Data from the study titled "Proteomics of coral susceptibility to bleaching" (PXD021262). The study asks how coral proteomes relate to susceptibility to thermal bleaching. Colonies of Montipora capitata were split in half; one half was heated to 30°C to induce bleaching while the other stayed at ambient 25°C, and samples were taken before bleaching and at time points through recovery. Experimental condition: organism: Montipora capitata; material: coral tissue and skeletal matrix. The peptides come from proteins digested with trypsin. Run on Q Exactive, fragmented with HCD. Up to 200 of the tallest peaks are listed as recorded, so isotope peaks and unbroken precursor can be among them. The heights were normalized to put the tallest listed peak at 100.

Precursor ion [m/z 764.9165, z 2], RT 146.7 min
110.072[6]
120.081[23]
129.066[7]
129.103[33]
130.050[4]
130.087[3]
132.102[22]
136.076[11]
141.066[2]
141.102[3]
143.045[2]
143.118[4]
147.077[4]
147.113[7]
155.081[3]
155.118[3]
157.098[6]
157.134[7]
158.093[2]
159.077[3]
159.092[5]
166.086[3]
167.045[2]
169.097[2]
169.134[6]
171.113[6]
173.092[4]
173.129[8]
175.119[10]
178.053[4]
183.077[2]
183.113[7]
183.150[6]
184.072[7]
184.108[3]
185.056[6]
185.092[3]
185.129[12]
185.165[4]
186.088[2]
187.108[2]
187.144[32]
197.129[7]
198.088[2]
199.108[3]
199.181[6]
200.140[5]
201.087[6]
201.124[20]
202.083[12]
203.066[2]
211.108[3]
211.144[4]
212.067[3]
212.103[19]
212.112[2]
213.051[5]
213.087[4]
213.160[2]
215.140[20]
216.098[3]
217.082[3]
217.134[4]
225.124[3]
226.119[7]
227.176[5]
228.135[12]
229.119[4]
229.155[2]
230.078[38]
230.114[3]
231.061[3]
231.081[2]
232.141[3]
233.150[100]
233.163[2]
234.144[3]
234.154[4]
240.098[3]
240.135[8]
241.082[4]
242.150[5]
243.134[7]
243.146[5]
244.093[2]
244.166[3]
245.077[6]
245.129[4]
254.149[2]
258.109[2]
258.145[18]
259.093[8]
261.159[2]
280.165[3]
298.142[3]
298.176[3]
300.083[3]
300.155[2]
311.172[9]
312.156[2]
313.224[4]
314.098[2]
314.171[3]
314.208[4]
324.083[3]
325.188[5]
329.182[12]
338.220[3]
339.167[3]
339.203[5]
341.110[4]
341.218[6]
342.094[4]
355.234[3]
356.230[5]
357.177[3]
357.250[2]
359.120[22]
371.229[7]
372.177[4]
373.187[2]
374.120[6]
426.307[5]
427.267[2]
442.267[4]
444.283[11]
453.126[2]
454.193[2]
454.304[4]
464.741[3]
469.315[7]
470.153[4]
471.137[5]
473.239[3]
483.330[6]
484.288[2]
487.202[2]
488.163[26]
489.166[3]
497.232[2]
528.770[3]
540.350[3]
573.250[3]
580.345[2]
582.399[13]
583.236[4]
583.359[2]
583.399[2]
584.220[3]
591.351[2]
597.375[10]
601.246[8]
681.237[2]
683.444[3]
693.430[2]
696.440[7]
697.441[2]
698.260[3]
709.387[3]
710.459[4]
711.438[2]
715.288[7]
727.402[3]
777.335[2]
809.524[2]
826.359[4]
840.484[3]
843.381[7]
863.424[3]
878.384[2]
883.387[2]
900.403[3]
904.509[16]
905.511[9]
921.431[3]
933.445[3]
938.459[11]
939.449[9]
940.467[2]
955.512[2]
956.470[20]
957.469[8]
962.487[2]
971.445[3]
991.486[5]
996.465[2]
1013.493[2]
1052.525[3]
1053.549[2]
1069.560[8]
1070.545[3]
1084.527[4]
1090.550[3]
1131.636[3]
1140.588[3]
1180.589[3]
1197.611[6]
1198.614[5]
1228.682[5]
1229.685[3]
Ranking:
- NDEELNKLLAGVTI [0.99]
Mods: none
Elemental formula: C66H113N17O24
Calculated monoisotopic mass: 1527.8144 Da
Mass error: +2.6 ppm
Intensity explained: 55%
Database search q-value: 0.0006
Cleavage: one end was not made by the enzyme
Order taken from the database: N1-D2
Annotation: 132.102 = y1 | 233.150 = y2 | 230.078 = b2 | 359.120 = b3 | 488.163 = b4 | 601.246 = b5 | 715.288 = b6 | 843.381 = b7 | 956.470 = b8 | 1069.560 = b9 | 1140.588 = b10 | 1197.611 = b11 | 215.140 = y2-H2O | 314.208 = y3-H2O | 371.229 = y4-H2O | 442.267 = y5-H2O | 212.067 = b2-H2O | 213.051 = b2-NH3 | 341.110 = b3-H2O | 342.094 = b3-NH3 | 470.153 = b4-H2O | 471.137 = b4-NH3 | 583.236 = b5-H2O | 584.220 = b5-NH3 | 698.260 = b6-NH3 | 826.359 = b7-NH3 | 938.459 = b8-H2O | 939.449 = b8-NH3 | 1052.525 = b9-NH3 | 1180.589 = b11-NH3 | 202.083 = a2 | 573.250 = a5 | 129.066 = internal-AG | 129.103 = internal-GV-CO | 157.098 = internal-GV | 157.134 = internal-LA-CO | 173.129 = internal-VT-CO | 183.113 = internal-VT-H2O | 185.129 = internal-LA | 199.181 = internal-LL-CO | 200.140 = internal-LN-CO | 201.124 = internal-VT | 217.082 = internal-DE-CO | 225.124 = internal-EL-H2O | 227.176 = internal-LL | 228.135 = internal-LN | 240.135 = internal-GVT-H2O | 241.082 = internal-EE-H2O | 242.150 = internal-LAG | 243.134 = internal-EL | 243.146 = internal-NK | 245.077 = internal-DE | 258.145 = internal-GVT | 259.093 = internal-EE | 329.182 = internal-AGVT | 339.167 = internal-ELN-H2O | 341.218 = internal-LAGV | 355.234 = internal-LLAG | 356.230 = internal-LNK | 357.177 = internal-ELN | 372.177 = internal-EEL | 374.120 = internal-DEE | 426.307 = internal-KLLA | 469.315 = internal-LNKL | 487.202 = internal-DEEL | 231.081 = b2 isotope | 234.154 = y2 isotope | 489.166 = b4 isotope | 957.469 = b8 isotope | 1198.614 = b11 isotope